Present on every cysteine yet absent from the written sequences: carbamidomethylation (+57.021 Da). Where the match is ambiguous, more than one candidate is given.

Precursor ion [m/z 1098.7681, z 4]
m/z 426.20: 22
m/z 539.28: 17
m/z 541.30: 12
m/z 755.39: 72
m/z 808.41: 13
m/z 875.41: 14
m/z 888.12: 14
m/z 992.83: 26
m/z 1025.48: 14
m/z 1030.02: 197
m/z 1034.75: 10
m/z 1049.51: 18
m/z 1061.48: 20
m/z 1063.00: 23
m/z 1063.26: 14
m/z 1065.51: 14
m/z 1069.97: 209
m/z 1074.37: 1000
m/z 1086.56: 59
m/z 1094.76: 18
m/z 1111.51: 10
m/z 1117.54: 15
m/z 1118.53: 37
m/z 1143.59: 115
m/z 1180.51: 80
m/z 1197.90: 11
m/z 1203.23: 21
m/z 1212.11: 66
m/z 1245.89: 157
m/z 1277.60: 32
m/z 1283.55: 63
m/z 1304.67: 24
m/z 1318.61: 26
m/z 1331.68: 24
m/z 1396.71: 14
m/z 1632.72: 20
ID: TGSSLLKEEEEDGQEGS[Phospho]IHNLPLVTSQRPFYDGPMPTPR (confidence 0.50)
Peak assignments:
1030.02: y18++
1143.59: y20++
755.39: y7
1212.11: y21++
1086.56: y19++
1118.53: b21-H3PO4++
1277.60: y11
1318.61: b12
1331.68: y24-H3PO4++
1632.72: b15
1025.48: y27+++
875.41: y15++
808.41: y21+++
541.30: b6-H2O

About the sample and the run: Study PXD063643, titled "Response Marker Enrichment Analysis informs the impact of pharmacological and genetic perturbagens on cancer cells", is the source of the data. Species: Homo sapiens. This study builds and validates an enrichment method, Response Marker Enrichment Analysis, for inferring the effects of drugs on cancer cells from proteomics data. In this phosphoproteomics set, three acute myeloid leukaemia cell lines (P31/FUJ, MV4-11, HL-60) were treated with cytarabine for 2, 6 or 24 hours or left as controls, in triplicate, to build compound activity marker signatures. Conditions of this sample: strain: P31/FUJ; material: acute myeloid leukaemia cell line cells; health: acute myeloid leukaemia; treatment: cytarabine; dose: 2 µM; time: 2 h; extract: phosphopeptide enrichment (TiO2). Cleaved with trypsin. The mass spectrometer was Q Exactive.